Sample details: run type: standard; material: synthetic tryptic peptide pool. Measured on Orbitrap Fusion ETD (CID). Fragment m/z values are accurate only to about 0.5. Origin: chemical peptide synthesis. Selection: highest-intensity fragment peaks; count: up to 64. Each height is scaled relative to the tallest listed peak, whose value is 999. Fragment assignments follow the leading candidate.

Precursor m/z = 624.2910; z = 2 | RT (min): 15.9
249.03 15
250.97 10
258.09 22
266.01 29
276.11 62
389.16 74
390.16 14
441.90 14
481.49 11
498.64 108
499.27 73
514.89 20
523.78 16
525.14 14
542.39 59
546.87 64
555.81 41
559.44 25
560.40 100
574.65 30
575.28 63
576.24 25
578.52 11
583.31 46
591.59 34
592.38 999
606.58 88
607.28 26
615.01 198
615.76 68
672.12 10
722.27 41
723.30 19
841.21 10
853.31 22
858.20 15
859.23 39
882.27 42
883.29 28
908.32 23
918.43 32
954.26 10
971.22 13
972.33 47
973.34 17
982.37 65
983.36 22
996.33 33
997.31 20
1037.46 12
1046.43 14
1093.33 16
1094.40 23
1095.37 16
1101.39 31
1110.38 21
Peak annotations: b2-NH3 249.03, y2-H2O 258.09, b2 266.01, y2 276.11, y3 389.16, y3 13C 390.16, b4-NH3 525.14, y9(2+) 555.81, precursor-H2O(2+) 615.01, y7 853.31, b7 859.23, b8 972.33, b8 13C 973.34, y8 982.37, y8 13C 983.36, b9 1101.39, y9 1110.38
Top hit: HQEM[Oxidation]M[Oxidation]GLIEK (confidence 99%)
Formula: C51H86N14O18S2 | Calculated monoisotopic mass: 1246.5686 Da | Matched intensity: 24% | Observed mass: 1246.567 Da | Stretches of unproven order: M4-L7